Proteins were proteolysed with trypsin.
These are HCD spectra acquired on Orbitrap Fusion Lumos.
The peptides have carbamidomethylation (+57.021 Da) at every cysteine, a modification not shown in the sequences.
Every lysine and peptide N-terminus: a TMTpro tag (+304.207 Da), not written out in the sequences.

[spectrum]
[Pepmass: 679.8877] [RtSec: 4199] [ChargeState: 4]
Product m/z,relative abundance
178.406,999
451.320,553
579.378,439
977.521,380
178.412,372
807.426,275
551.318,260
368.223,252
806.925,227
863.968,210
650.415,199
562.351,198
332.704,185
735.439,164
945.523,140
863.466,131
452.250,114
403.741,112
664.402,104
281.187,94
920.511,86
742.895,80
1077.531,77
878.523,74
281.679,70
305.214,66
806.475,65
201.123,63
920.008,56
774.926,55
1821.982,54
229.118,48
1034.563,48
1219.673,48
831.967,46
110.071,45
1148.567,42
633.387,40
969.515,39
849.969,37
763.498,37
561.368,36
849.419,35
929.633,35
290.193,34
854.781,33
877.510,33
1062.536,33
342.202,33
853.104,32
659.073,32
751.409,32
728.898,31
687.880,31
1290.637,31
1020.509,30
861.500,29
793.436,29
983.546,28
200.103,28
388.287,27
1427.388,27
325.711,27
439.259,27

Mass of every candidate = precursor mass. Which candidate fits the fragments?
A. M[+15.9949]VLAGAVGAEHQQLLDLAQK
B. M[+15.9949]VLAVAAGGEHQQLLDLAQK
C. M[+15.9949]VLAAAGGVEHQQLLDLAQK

Candidate C. b and y ion matches: 17 for A, 17 for B and 20 for C.

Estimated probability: 99%
Labelled peaks:
110.071: immonium H
200.103: AQ internal
201.123: VE-CO internal
229.118: VE internal
281.679: y2-NH3++
290.193: y2++
305.214: intact tag
325.711: y3++
342.202: LLD internal
451.320: y1+
452.250: b1+
551.318: b2+
561.368: y2-H2O+
562.351: y2-NH3+
579.378: y2+
633.387: y3-NH3+
650.415: y3+
664.402: b3+
735.439: b4+
742.895: b12++
763.498: y4+
806.475: b5+
806.925: b13++
807.426: b13++ isotope
861.500: y5-NH3+
863.466: b14++
863.968: b14++ isotope
877.510: b6+
878.523: y5+
920.008: b15++
920.511: y14++
977.521: b16++
1219.673: b10+
1821.982: b15-NH3+